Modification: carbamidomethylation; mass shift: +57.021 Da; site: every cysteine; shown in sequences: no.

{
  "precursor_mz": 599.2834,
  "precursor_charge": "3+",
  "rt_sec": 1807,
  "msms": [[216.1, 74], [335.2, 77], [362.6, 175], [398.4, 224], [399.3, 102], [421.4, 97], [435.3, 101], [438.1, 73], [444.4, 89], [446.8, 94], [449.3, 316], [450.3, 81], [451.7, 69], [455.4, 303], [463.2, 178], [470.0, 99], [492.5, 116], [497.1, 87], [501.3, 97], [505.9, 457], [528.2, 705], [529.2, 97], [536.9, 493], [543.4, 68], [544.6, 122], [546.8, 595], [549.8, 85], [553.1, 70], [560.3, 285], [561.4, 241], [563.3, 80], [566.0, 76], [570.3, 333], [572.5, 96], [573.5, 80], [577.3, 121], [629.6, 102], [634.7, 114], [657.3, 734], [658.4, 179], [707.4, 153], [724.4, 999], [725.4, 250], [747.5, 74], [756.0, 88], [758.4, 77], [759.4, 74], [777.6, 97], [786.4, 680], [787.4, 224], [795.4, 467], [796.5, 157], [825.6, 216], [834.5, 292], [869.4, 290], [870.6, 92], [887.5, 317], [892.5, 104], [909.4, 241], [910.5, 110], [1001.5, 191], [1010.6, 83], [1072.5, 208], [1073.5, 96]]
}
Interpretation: RELEEETNAFNCRK 0.99
Modifications: only the fixed ones
Elemental formula: C73H118N24O27S
Monoisotopic mass: 1794.8319 Da
Precursor error: -2.0 ppm
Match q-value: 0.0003
Precursor neutral mass: 1794.828 Da
Residues the ladder does not order: R1-E2, L3-E4, C12-R13
Fragment ions: y5 at 724.4, b5 at 657.3, b4 at 528.2, b6 at 786.4, b9²⁺ at 536.9, y6 at 795.4, y8²⁺ at 505.9, y9²⁺ at 570.3, b7 at 887.5, y7²⁺ at 455.4, y4-NH3 at 560.3, y5 M+1 at 725.4, y7 at 909.4, b6 M+1 at 787.4, y6²⁺ at 398.4, b13²⁺ at 825.6, b9 at 1072.5, b8 at 1001.5, b5 M+1 at 658.4, y3 at 463.2, y6 M+1 at 796.5, y5-NH3 at 707.4, y4 at 577.3, b8-H2O²⁺ at 492.5, y10²⁺ at 634.7, y7 M+1 at 910.5, y7-NH3 at 892.5, b7-H2O²⁺ at 435.3, b4 M+1 at 529.2, b8²⁺ at 501.3, b9 M+1 at 1073.5, b7²⁺ at 444.4, y12²⁺ at 756.0, y8 at 1010.6, a6 at 758.4

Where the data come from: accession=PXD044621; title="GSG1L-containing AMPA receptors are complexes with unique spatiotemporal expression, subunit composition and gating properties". Sample organism: Rattus norvegicus. Sample details: material: brain membranes; extract: affinity purified protein complexes, in-gel tryptic digest. The protease here was trypsin. Spectra were acquired on LTQ Orbitrap Elite. Low-resolution MS/MS; allow 0.5 m/z on fragment masses.